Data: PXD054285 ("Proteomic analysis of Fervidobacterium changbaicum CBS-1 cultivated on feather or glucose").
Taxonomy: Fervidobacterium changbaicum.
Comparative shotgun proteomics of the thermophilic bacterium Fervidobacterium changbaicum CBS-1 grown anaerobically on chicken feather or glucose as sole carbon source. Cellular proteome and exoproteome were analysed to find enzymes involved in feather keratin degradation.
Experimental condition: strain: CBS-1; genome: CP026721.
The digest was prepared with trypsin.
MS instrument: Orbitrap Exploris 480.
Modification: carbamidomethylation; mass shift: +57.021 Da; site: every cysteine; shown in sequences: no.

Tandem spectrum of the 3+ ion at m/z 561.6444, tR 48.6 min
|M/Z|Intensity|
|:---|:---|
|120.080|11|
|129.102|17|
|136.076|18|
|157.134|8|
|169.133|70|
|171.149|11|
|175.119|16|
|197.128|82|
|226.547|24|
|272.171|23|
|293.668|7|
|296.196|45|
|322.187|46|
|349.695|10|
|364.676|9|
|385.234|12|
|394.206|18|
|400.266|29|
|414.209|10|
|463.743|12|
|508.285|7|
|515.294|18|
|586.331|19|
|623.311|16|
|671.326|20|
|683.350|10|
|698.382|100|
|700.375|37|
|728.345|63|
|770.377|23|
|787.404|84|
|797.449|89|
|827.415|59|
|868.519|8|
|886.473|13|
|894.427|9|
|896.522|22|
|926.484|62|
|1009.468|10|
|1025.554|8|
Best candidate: ALRLEDVVSNADKPR, confident
Formula: C71H123N23O24; Theoretical neutral mass: 1681.9111 Da; Precursor mass error: +0.1 ppm; Protein: Large ribosomal subunit protein bL35 (rpmI, A0ABX5QTL7); Measured neutral mass: 1681.911 Da; Order not fixed by the main ion series: A1-D6
What each peak is: 157.134 is a2, 175.119 is y1, 272.171 is y2, 293.668 is y5^2, 349.695 is b6^2, 394.206 is y7^2, 400.266 is y3, 515.294 is y4, 586.331 is y5, 683.350 is y6-NH3, 698.382 is b6, 700.375 is y6, 770.377 is y7-NH3, 787.404 is y7, 797.449 is b7, 868.519 is a8, 886.473 is y8, 896.522 is b8